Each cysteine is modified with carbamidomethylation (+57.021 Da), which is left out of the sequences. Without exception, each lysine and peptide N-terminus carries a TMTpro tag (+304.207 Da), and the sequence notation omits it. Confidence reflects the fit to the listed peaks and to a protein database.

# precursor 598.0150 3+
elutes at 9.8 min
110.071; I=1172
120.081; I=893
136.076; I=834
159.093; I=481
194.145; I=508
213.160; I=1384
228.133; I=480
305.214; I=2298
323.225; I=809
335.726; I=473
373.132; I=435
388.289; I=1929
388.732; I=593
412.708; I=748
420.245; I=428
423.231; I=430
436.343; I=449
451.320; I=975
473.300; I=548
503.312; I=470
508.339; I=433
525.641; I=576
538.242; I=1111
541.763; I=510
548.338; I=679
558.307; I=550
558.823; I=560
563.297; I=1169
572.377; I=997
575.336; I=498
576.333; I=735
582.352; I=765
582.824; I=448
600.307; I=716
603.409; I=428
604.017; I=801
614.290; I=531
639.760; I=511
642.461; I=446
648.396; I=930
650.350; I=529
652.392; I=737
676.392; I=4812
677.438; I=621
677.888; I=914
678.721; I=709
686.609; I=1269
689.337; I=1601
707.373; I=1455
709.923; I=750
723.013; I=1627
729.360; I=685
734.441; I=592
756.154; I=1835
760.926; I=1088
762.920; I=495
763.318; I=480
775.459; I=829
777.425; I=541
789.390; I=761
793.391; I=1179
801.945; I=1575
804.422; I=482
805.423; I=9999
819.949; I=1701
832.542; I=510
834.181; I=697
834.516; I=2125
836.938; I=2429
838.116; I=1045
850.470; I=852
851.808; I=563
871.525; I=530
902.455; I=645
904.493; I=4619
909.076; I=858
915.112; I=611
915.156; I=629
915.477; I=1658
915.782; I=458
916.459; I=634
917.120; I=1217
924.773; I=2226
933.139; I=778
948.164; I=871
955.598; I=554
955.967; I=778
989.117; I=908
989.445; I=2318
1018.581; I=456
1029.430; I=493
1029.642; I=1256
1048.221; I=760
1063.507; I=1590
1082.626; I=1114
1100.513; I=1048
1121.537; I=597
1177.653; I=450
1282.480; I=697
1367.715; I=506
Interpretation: EELEVLVQD[Dehydrated]K (0.90)
Elemental formula: C68[13C]14H136N14[15N]4O25; Precursor mass error: -2.4 ppm; Protein: Dihydropyrimidinase-related protein 1 (CRMP1, Q14194); Taxon: Homo sapiens; Observed mass: 1791.023 Da; Residues the ladder does not order: E1-E2, V7-Q8
Marked peaks: 451.320 -> y1+; 548.338 -> y2+; 775.459 -> y4+; 558.823 -> y7++; 563.297 -> b2+; 676.392 -> b3+; 805.423 -> b4+; 904.493 -> b5+; 871.525 -> y5-NH3+; 648.396 -> a3+; 777.425 -> a4+; 305.214 -> intact tag

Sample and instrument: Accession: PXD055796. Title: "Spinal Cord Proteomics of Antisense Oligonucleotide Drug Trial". Sample source (organism): Homo sapiens. Sample details: run type: fraction series; material: spinal cord tissue; extract: high-pH reversed-phase peptide fraction; fraction: 58. The enzyme used for digestion was trypsin. Fragmentation by HCD; spectra measured on Orbitrap Astral.